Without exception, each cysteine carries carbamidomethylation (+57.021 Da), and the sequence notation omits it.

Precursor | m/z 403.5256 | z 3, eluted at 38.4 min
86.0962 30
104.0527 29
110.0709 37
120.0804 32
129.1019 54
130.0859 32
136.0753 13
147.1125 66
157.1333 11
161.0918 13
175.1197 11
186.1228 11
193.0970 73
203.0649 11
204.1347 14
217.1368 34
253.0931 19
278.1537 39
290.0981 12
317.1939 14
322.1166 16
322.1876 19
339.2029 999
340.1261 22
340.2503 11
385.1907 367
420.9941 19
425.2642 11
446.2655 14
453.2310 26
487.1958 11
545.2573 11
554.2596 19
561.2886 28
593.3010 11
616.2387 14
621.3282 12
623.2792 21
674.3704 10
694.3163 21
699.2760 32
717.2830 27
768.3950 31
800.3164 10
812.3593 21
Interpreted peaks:
  147.1125 y1
  278.1537 y2
  621.3282 y5
  768.3950 y6
  453.2310 y7²⁺
  554.2596 y9²⁺
  717.2830 b6
  129.1019 y1-H2O
  130.0859 y1-NH3
  545.2573 y9-H2O²⁺
  699.2760 b6-H2O
  800.3164 b7-H2O
  161.0918 a2
  86.0962 Imm-L/I
  104.0527 Imm-M
  110.0709 Imm-H
  120.0804 Imm-F
Proposed peptide: TSDHFETIMK (confident)
Modifications: none
Error: +0.5 ppm
Share of listed intensity explained: 21%
Bond coverage: 7 of 9
Protein's organism: Homo sapiens
Cleavage: one end was not made by the enzyme

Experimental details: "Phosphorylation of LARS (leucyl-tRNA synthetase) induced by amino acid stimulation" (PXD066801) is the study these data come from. The sample was obtained from Homo sapiens. Sample conditions: strain: HEK293T; material: cells; genotype: overexpression of FLAG-tagged LARS; extract: anti-FLAG affinity purification, in-gel digest of LARS band. The protein sample was treated with trypsin for digestion. Spectra were acquired on Orbitrap Eclipse.